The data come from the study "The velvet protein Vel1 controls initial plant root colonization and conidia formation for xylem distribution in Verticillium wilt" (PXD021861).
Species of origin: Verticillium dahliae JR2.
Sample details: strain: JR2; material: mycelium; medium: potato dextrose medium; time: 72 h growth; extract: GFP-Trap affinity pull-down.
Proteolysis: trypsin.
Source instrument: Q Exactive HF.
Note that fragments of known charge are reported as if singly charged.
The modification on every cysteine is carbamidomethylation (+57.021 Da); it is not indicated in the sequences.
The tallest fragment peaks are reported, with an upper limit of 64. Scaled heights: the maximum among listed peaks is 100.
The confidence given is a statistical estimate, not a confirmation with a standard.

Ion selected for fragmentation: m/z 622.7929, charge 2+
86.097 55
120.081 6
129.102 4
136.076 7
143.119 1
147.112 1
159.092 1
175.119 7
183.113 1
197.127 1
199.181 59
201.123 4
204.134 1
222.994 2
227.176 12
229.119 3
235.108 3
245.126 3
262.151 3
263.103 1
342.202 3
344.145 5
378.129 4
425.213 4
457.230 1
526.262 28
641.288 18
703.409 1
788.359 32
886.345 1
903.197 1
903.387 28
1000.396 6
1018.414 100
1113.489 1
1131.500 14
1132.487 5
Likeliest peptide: LLDDFDTYSR (0.99)
PTMs: none; Molecular formula: C55H81N13O20; Monoisotopic mass: 1243.5721 Da; Mass error: -0.7 ppm; Intensity explained: 95%; Backbone bonds with an ion: 9 of 9; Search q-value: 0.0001
Explained peaks: 86.097: imm. L/I | 120.081: imm. F | 136.076: imm. Y | 175.119: y1 | 199.181: a2 | 201.123: internal LD-CO | 227.176: b2 | 229.119: internal LD | 235.108: internal DF-CO | 245.126: y2-NH3 | 262.151: y2 | 263.103: internal DF | 342.202: b3 | 344.145: internal LDD | 378.129: internal DDF | 425.213: y3 | 457.230: b4 | 526.262: y4 | 641.288: y5 | 788.359: y6 | 903.387: y7 | 1000.396: y8-H2O | 1018.414: y8 | 1113.489: y9-H2O | 1131.500: y9